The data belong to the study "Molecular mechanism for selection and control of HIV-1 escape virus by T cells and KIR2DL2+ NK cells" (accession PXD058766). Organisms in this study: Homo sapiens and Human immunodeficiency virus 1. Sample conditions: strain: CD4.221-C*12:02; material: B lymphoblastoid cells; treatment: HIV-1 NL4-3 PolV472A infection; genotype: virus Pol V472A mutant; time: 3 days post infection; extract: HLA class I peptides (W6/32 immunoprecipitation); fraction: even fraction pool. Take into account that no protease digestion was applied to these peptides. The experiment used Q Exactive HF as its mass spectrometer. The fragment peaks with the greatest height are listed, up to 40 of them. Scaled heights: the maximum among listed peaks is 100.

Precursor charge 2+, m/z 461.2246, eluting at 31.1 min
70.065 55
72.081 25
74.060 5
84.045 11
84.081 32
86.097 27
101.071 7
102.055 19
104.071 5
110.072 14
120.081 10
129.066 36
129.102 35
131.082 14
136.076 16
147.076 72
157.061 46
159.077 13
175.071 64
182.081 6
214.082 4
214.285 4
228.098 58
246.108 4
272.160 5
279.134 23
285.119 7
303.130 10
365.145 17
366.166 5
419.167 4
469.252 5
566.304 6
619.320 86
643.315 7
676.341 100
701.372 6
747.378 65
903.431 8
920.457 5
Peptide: SSAGPRSPY
Probability: 99%
Calculated mass: 920.4352 Da | Bond coverage: 6 of 8 | Protein: ATPase family AAA domain-containing protein 2 (ATAD2, Q6PL18) | Organism: Homo sapiens | Neutral mass: 920.435 Da
Ions assigned: 70.065 imm. P | 101.071 AG-CO internal | 129.066 AG internal | 131.082 SA-CO internal | 136.076 imm. Y | 147.076 a2 | 157.061 b2-H2O | 159.077 SA internal | 175.071 b2 | 182.081 y1 | 228.098 b3-H2O | 246.108 b3 | 279.134 y2 | 285.119 b4-H2O | 303.130 b4 | 366.166 y3 | 619.320 y5 | 643.315 b7 | 676.341 y6 | 747.378 y7